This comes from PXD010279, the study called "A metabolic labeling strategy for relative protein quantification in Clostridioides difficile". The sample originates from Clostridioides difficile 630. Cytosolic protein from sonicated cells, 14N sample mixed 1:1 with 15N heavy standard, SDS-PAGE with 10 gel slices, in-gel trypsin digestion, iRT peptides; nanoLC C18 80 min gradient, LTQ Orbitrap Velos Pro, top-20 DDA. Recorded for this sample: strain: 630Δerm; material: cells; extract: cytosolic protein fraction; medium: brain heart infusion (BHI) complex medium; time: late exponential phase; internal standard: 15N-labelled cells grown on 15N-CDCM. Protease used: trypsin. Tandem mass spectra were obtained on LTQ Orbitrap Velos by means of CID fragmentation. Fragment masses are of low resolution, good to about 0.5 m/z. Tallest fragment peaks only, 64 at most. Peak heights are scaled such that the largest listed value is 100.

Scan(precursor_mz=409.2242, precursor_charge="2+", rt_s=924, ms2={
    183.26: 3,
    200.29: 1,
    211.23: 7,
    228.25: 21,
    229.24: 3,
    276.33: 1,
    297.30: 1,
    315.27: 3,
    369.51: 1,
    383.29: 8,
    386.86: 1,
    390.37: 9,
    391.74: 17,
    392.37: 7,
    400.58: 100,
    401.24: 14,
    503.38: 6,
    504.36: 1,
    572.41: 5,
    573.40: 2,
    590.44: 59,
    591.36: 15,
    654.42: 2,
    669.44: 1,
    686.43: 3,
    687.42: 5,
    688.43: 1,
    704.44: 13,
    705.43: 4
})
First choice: LNSLNEK (prob. 70%) / INSLNEK (prob. 25%)
The I/L forms fit the peaks equally well.
Precursor neutral mass: 816.434 Da
Annotation (top candidate): y3 = 390.37, y4 = 503.38, y5 = 590.44, y6 = 704.44, b2 = 228.25, b3 = 315.27, y5-H2O = 572.41, y6-H2O = 686.43, y6-NH3 = 687.42, b2-NH3 = 211.23, a2 = 200.29, precursor-H2O 2+ = 400.58, y4 iso1 = 504.36, y5 iso1 = 591.36, y6-NH3 iso1 = 688.43, y6 iso1 = 705.43